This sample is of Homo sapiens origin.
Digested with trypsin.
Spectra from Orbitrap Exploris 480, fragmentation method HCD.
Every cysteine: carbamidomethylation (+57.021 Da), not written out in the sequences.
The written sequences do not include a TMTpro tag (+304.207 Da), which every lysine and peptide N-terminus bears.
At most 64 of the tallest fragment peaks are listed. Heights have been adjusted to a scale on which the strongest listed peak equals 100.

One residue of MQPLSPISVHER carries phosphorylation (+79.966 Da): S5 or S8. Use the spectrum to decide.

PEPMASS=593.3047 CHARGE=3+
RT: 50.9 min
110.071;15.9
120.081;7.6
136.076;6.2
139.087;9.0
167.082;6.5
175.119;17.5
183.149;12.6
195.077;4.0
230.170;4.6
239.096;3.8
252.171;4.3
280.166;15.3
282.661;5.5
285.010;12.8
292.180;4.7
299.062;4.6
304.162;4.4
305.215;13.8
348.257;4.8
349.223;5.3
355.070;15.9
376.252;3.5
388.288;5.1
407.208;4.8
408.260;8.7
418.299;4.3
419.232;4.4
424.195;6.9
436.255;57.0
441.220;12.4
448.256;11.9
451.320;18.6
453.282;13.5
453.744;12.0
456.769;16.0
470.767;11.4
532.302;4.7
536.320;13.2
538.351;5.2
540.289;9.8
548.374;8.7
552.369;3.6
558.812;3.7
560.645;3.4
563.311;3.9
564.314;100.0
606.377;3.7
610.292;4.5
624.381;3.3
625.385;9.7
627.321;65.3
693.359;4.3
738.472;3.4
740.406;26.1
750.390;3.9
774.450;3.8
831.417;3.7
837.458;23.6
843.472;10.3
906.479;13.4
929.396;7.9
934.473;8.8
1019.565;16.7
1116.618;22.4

On the basis of y5 at 627.321, y6 at 740.406 and y7 at 837.458, the site that fits is S5, not S8. The modified site is S5, giving MQPLS(ph)PISVHER.

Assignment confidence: almost certain
Ion assignments:
| m/z | ion |
|---|---|
| 110.071 | Imm-H |
| 175.119 | y1 |
| 304.162 | y2 |
| 305.215 | tag ion |
| 408.260 | a1 |
| 419.232 | y7(2+) |
| 424.195 | y3-17 |
| 436.255 | b1 |
| 441.220 | y3 |
| 453.744 | y8-98(2+) |
| 536.320 | a2 |
| 540.289 | y4 |
| 558.812 | y10-98(2+) |
| 560.645 | precursor-98(3+) |
| 564.314 | b2 |
| 610.292 | y5-17 |
| 627.321 | y5 |
| 740.406 | y6 |
| 774.450 | b4 |
| 837.458 | y7 |
| 843.472 | b5-98 |
| 906.479 | y8-98 |
| 1019.565 | y9-98 |
| 1116.618 | y10-98 |